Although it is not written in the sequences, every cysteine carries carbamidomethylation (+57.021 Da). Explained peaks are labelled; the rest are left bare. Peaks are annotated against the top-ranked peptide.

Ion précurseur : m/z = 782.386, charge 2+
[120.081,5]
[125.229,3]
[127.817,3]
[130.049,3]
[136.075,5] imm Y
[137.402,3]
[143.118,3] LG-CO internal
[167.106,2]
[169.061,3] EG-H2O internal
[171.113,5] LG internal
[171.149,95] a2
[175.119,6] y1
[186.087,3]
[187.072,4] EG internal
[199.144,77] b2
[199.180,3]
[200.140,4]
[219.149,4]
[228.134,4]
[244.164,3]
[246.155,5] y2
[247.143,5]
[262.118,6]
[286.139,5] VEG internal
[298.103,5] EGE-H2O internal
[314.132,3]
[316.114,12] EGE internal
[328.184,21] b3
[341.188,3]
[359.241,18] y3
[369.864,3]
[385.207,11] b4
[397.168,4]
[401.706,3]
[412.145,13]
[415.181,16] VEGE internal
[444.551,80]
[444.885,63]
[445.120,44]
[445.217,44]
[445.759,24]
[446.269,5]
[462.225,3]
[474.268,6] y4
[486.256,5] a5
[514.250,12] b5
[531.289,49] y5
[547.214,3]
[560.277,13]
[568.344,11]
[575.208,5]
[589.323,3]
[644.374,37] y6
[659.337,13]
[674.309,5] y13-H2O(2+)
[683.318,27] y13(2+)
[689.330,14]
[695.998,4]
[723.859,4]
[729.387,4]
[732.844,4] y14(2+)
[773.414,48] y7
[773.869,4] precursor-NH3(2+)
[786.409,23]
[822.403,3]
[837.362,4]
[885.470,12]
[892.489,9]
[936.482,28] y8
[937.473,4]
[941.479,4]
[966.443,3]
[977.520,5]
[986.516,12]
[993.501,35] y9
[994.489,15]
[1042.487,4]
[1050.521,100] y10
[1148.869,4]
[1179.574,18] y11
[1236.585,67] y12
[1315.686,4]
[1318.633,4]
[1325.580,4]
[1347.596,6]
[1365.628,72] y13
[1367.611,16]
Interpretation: VVEGEGGYELGDLAR (99%)
Modifications: none | Elemental formula: C67H106N18O25 | Share of listed intensity explained: 59% | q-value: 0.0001 | Neutral mass: 1562.757 Da | Residues whose order the peaks leave open: none

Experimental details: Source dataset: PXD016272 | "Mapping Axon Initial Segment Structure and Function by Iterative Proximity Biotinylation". In terms of species, the sample is from Rattus norvegicus. Conditions of this sample: strain: Sprague-Dawley; material: primary hippocampal neurons; extract: streptavidin pull-down of biotinylated proteins. Protease for the digest: trypsin. The method of fragmentation was HCD.